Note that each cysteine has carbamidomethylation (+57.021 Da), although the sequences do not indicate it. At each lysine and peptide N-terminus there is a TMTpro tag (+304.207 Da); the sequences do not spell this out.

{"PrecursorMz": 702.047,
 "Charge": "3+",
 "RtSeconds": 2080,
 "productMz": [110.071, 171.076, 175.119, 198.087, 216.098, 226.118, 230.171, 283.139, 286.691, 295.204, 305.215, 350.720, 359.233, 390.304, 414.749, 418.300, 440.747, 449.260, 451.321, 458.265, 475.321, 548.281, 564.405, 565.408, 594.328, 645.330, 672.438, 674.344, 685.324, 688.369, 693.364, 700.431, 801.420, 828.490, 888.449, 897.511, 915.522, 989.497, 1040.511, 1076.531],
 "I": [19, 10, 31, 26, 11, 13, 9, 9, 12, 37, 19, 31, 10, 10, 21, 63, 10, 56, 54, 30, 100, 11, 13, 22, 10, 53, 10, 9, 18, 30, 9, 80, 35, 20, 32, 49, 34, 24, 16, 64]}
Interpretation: IGPQQSISTSVGPSASQR
ID confidence: 0.99
Could also be: -
Mods: only the fixed ones
Theoretical neutral mass: 2103.1245 Da
Intensity explained: 63%
Bonds covered: 12 of 17
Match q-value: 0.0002
Protein's organism: Homo sapiens
Observed mass: 2103.119 Da
Order taken from the database: P3-Q4, V11-G12, S14-Q17
Marked peaks:
  175.119 y1
  198.087 internal QS-H2O
  216.098 internal QS
  226.118 internal PQ
  283.139 internal GPQ
  305.215 whole tag
  390.304 a1
  418.300 b1
  475.321 b2
  548.281 y5
  645.330 y6
  672.438 a4
  685.324 y7-NH3
  700.431 b4
  801.420 y8
  828.490 b5
  888.449 y9
  897.511 b6-H2O
  915.522 b6
  989.497 y10
  1076.531 y11

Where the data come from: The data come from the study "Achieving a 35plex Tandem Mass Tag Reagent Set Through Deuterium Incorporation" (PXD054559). The sample was sourced from Homo sapiens. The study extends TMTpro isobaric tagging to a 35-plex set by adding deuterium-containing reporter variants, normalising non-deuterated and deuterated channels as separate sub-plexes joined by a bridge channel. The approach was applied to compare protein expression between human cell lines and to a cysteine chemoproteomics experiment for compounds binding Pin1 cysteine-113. Recorded for this sample: material: cells. Proteolytic enzyme: trypsin. These are HCD spectra.